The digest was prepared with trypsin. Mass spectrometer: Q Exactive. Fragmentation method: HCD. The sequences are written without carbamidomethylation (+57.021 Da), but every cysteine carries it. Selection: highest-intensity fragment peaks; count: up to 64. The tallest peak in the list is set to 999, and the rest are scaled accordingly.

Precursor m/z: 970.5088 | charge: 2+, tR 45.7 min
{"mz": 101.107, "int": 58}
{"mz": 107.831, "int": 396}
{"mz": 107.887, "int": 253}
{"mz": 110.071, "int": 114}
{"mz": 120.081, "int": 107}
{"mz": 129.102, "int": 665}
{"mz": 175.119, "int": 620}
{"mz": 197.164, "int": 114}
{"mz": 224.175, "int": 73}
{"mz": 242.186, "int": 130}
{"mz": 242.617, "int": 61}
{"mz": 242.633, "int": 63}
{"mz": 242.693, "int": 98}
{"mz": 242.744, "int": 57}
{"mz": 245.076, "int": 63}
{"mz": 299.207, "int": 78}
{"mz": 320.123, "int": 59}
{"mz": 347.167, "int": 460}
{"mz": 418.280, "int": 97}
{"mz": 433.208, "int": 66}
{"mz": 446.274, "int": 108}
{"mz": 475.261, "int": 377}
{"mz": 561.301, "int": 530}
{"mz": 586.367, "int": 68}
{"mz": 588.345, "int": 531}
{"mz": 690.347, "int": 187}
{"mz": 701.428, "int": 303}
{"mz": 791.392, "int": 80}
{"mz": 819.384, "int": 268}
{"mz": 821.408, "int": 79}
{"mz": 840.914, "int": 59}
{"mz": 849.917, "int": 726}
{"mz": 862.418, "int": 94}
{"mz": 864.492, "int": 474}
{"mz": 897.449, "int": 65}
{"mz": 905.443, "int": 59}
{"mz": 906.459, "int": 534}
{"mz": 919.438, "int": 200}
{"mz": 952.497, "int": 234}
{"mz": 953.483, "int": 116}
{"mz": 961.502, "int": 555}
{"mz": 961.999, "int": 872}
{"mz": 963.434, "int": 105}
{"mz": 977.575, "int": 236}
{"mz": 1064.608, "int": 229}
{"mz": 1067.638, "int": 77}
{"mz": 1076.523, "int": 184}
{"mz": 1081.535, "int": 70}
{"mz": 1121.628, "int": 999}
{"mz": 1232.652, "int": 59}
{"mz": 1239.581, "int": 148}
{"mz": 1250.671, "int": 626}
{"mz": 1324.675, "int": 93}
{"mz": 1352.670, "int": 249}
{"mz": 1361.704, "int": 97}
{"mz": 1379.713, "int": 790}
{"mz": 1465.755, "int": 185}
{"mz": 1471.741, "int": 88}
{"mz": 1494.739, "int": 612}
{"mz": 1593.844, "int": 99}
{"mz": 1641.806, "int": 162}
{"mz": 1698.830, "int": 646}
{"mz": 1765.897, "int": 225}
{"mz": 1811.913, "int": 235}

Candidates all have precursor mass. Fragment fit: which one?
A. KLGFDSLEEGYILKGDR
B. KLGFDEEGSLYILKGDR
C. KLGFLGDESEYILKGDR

The answer is B. b and y ions with a match: 24 for A, 31 for B and 22 for C.

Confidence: almost certain, 99%
Explained peaks:
* 1121.628 = y10
* 961.999 = prec-NH3^2
* 1379.713 = y12
* 849.917 = y15^2
* 1698.830 = y15
* 1250.671 = y11
* 175.119 = y1
* 1494.739 = y13
* 961.502 = prec-H2O^2
* 906.459 = y16^2
* 588.345 = y5
* 561.301 = b5
* 864.492 = y7
* 347.167 = y3
* 475.261 = y4
* 701.428 = y6
* 819.384 = b7
* 1352.670 = b12
* 977.575 = y8
* 1811.913 = y16
* 1064.608 = y9
* 1765.897 = b16
* 690.347 = b6
* 1465.755 = b13
* 1076.523 = b10
* 1641.806 = y14
* 1239.581 = b11
* 242.186 = b2
* 446.274 = b4
* 120.081 = imm(F)
* 963.434 = b9
* 1593.844 = b14
* 418.280 = a4
* 1361.704 = y12-H2O
* 1324.675 = a12
* 791.392 = a7
* 821.408 = y14^2
* 299.207 = b3
* 224.175 = b2-H2O
* 433.208 = internal-LGFD
* 897.449 = y16-H2O^2
* 245.076 = internal-DE
* 320.123 = internal-GFD
* 1232.652 = y11-H2O
* 840.914 = y15-H2O^2
* 101.107 = a1